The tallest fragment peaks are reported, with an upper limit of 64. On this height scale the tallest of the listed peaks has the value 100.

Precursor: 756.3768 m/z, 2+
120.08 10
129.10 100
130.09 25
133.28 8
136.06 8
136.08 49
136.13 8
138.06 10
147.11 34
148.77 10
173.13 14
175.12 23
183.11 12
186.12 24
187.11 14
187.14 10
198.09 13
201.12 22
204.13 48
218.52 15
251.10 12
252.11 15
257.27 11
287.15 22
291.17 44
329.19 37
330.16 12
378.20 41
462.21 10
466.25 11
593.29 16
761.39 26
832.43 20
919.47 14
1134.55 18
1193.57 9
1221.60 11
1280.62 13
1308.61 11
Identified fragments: y1 = 147.11; y2 = 204.13; y3 = 291.17; y4 = 378.20; y6 = 593.29; b7 = 761.39; b8 = 832.43; b9 = 919.47; b11 = 1134.55; b13 = 1308.61; y1-H2O = 129.10; y1-NH3 = 130.09; y2-H2O = 186.12; y2-NH3 = 187.11; b2-NH3 = 287.15; a13 = 1280.62; imm F = 120.08
Hits:
#1 FRAVASEASSQSSGK, very high
Modifications: none
Molecular formula: C62H102N20O24
Error: +1.0 ppm
Bond coverage: 7 of 14
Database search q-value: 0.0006
Observed mass: 1510.739 Da

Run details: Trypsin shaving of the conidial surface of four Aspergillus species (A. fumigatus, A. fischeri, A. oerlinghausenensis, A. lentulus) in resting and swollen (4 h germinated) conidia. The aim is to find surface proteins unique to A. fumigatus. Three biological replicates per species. Experimental condition: material: conidial surface peptides (trypsin shaving); medium: potato dextrose agar. Protein digestion was performed with trypsin. The measurements were made on Q Exactive HF.